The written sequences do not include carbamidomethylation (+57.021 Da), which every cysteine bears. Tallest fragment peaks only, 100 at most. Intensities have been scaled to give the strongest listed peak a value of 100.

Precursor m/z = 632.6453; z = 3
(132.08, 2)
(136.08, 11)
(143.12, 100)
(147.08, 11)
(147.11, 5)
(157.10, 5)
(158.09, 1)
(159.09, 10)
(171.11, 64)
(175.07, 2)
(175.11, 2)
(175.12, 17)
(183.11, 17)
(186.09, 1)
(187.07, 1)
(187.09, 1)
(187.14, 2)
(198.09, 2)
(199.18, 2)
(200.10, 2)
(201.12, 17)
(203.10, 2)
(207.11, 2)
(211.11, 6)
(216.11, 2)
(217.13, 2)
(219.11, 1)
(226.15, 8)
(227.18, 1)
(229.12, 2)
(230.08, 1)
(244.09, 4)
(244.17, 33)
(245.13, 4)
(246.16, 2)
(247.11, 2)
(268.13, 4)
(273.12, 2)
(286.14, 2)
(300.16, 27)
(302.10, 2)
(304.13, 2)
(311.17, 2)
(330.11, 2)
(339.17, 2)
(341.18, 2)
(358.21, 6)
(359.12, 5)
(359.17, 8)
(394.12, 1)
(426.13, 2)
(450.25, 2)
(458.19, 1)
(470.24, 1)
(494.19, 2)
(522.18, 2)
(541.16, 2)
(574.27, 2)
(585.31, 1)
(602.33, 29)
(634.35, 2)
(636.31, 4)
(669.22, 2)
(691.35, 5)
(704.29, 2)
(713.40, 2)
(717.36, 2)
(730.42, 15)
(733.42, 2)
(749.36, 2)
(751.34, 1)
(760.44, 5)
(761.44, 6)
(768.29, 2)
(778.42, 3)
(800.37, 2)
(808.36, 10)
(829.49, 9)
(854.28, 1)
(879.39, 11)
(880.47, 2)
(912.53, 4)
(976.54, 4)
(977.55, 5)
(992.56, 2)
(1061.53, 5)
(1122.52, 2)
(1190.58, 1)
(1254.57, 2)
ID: GLEVGADDYM[+15.9949]VKPFNPK
Confidence: secure
Modified residues: oxidation on M10
Molecular formula: C85H130N20O27S
Theoretical neutral mass: 1894.9135 Da
Share of listed intensity explained: 69%
Backbone bonds with an ion: 10 of 16
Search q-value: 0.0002
Source protein: DNA-binding response regulator MtrA (mtrA, A0A4Y4B8L0)
Neutral mass: 1894.914 Da
Order not fixed by the main ion series: G1-L2, G5-Y9, P13-F14
Fragment ions: 136.08 immonium Y | 143.12 a2 | 147.11 y1 | 157.10 internal VG | 171.11 b2 | 187.07 internal AD | 201.12 internal EV-CO | 211.11 internal EV-H2O | 217.13 internal PF-CO | 219.11 internal M[+15.9949]V-CO | 226.15 y2-H2O | 229.12 internal EV | 244.09 internal GAD | 244.17 y2 | 245.13 internal PF | 247.11 internal M[+15.9949]V | 300.16 b3 | 302.10 internal ADD | 341.18 y3-NH3 | 358.21 y3 | 359.12 internal GADD | 359.17 internal PFN | 394.12 internal DDY | 426.13 internal DYM[+15.9949] | 541.16 internal DDYM[+15.9949] | 585.31 y5-NH3 | 602.33 y5 | 713.40 y6-NH3 | 717.36 y13-CH4SO^2 | 730.42 y6 | 749.36 y13^2 | 829.49 y7 | 912.53 y8-CH4SO | 976.54 y8 | 977.55 y8+i
Further peaks fit a co-eluting peptide: AAGWAGDADAFGR (2+), giving 175.12 y1 | 200.10 b3 | 450.25 y4 | 636.31 y6 | 751.34 y7 | 808.36 y8

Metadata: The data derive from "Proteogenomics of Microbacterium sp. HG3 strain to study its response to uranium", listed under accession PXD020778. Origin (species): Microbacterium sp. Sample details: strain: HG3. The proteins underwent trypsin digestion. The peptides were measured on Q Exactive HF.